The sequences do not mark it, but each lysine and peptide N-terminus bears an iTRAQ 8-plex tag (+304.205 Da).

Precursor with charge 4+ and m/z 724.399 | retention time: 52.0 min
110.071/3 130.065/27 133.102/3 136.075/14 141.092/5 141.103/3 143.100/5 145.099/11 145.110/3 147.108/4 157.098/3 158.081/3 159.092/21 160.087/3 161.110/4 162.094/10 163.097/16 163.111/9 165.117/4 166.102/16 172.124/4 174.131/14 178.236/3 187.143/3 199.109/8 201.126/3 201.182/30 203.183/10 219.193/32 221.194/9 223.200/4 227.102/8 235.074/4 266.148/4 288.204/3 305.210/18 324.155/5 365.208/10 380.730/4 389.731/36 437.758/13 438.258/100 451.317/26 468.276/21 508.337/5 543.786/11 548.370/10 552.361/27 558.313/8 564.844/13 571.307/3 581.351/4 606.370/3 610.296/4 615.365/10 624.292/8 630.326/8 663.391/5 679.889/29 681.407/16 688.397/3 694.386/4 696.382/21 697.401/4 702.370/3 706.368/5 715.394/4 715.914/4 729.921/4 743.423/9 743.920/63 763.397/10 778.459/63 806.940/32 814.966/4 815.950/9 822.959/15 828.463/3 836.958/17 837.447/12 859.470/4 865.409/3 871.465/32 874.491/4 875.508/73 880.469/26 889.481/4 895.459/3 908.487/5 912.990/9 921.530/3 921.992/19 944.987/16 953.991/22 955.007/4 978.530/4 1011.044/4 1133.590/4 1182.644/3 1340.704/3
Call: YLDKTEQWSM[Oxidation]LPPETK
Posterior probability: 0.99
Other candidates: none found
Mods: oxidation on M10; Chemical formula: C110[13C]21H208N29[15N]3O38S; Theoretical neutral mass: 2893.5664 Da; Intensity explained: 56%; Bond coverage: 15 of 15; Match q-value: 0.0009; Measured neutral mass: 2893.567 Da
Assigned peaks:
mz,ion
136.075,imm. Y
159.092,imm. W
227.102,internal-PE
235.074,internal-SM[Oxidation]
305.210,tag ion
324.155,internal-PPE
380.730,y4-H2O++
389.731,y4++
438.258,y5++
451.317,y1
468.276,b1
552.361,y2
564.844,b4++
581.351,b2
606.370,b5-H2O++
615.365,b5++
663.391,y3-H2O
679.889,b6++
681.407,y3
696.382,b3
743.920,b7++
778.459,y4
836.958,b8++
871.465,b9-H2O++
875.508,y5
880.469,b9++
944.987,b10-H2O++
953.991,b10++

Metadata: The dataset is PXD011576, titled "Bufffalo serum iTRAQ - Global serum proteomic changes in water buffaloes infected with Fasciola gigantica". The sample comes from Bos taurus. The sample: material: serum; extract: abundant protein depletion (ProteoMiner), tryptic peptides. The digest was prepared with trypsin. Recorded with HCD fragmentation (instrument: LTQ Orbitrap).